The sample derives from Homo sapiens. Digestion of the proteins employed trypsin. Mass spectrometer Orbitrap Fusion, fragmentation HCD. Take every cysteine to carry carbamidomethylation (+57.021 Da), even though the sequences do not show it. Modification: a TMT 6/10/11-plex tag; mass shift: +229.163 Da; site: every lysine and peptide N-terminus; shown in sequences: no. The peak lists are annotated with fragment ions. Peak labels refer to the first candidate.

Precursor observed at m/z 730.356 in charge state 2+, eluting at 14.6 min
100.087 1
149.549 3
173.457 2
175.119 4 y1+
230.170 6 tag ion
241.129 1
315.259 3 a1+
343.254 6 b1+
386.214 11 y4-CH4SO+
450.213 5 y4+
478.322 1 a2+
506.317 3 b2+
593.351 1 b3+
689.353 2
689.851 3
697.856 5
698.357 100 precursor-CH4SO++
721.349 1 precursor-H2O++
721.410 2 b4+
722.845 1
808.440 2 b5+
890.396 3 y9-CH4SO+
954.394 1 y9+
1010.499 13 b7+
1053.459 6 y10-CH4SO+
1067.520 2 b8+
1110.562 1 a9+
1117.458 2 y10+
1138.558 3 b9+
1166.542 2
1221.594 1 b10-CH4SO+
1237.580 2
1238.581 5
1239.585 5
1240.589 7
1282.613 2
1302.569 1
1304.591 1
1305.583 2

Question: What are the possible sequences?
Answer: LYSQSSDGAM[+15.9949]R, 0.99

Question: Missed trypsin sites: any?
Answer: None were missed.

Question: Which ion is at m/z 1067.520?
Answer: The ion observed at m/z 1067.520 is b8+. It represents the first 8 residues (LYSQSSDG), charge 1+.